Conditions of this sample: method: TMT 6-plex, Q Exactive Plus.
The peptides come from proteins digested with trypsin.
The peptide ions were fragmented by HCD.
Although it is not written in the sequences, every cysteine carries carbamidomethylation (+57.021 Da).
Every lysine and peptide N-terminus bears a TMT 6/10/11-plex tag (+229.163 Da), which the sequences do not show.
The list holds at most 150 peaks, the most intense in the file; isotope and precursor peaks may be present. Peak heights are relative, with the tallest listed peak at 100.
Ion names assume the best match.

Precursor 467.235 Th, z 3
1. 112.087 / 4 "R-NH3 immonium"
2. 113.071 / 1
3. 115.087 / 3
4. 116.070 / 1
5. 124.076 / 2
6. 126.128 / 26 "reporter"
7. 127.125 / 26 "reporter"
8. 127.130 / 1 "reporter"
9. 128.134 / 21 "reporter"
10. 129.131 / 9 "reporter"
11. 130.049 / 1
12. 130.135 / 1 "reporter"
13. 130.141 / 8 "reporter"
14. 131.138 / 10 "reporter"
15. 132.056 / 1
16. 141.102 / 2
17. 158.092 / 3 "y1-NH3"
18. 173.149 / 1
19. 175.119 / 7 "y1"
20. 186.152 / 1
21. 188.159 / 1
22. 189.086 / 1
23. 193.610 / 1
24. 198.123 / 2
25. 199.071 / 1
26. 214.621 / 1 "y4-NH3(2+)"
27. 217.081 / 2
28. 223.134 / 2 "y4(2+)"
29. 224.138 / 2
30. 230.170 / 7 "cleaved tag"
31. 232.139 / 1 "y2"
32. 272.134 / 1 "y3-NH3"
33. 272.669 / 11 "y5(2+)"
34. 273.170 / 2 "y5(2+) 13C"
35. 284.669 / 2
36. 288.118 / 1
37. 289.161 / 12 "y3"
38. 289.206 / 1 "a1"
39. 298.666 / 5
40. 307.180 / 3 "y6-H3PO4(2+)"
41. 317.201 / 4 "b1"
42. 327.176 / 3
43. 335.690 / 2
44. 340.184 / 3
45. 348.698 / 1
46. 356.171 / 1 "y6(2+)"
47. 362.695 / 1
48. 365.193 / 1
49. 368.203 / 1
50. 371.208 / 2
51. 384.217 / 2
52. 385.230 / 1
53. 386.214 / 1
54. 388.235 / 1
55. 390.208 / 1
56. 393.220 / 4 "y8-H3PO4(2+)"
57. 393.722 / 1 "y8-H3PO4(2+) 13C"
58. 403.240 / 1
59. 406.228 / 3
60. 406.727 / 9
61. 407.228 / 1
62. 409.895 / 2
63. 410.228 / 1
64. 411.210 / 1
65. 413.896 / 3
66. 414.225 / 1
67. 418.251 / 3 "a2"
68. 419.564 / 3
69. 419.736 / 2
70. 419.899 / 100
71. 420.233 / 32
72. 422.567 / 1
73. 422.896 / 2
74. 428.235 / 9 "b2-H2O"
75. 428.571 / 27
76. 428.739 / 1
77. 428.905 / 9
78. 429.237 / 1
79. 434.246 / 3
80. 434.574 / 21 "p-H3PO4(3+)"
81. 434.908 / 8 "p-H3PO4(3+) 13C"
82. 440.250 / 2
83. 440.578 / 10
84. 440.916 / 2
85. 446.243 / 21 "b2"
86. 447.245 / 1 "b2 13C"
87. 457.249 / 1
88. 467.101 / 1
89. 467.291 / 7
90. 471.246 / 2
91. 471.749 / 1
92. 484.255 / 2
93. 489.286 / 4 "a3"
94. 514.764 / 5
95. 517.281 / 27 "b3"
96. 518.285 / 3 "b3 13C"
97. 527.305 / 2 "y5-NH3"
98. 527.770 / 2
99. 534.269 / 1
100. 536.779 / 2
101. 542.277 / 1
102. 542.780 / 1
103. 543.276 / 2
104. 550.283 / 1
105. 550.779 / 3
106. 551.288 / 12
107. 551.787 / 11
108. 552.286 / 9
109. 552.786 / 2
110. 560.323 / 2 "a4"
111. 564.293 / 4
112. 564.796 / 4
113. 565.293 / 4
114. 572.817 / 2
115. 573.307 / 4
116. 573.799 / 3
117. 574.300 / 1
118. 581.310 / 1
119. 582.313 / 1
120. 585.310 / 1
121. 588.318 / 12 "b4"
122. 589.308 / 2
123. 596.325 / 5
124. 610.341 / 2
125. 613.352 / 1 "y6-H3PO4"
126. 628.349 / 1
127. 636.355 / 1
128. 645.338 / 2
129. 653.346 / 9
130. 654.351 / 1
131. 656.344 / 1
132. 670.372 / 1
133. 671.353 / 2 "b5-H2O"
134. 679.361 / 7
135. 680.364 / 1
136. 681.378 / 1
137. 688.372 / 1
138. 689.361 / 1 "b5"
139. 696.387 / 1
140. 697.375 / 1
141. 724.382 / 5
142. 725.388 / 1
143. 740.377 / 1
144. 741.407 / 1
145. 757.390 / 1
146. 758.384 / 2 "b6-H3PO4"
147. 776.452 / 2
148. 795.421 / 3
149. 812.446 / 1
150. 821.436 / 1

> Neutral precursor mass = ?
1398.683 Da; that is (m/z − 1.00728) times 3.

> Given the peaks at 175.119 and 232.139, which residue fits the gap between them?
Here the gap is 57.020, a match for glycine (G) with its residue mass of 57.021.

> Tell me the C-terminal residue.
R = arginine.

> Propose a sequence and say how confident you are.
SEAATS[Phospho]VRGGR (prob. 0.98)

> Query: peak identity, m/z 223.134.
The peak at m/z 223.134 comes from y4(2+), that is, the last 4 residues (RGGR), charge 2+.

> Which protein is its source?
Uncharacterized protein (CHLRE_17g740261v5, A0A2K3CRP4), residues 91 to 101.

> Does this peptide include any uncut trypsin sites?
The chain stayed uncut after R8, which makes 1.